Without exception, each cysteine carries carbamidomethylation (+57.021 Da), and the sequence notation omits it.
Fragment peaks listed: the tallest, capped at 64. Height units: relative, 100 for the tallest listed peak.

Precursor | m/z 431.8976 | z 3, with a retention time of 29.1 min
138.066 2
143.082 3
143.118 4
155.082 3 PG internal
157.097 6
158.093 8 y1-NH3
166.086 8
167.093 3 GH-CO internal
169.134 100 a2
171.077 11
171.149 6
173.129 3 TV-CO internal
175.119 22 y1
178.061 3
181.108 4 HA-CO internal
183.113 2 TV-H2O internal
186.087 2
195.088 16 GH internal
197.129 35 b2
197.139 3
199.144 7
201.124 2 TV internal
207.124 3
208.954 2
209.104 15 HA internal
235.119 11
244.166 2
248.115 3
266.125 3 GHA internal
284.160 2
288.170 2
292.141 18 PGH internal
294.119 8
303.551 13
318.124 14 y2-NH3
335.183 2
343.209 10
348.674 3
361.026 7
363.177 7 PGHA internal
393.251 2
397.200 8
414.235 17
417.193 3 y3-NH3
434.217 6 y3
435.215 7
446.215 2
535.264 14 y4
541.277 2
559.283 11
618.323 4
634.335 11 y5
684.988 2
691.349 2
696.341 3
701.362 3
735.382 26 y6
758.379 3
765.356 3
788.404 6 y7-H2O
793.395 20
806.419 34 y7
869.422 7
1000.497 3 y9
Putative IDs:
#1 PVPGHATVTVCR (confident, 99%)
Elemental formula: C55H92N18O16S
Theoretical neutral mass: 1292.6659 Da
Intensity explained: 62%
Cleavages seen: 8 of 11
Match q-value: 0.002
Organism: Equus caballus

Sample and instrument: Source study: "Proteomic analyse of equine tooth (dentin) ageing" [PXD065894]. Sample origin: Equus caballus. The sample: material: dentin. The peptides come from proteins digested with trypsin. Data acquired on Q Exactive HF.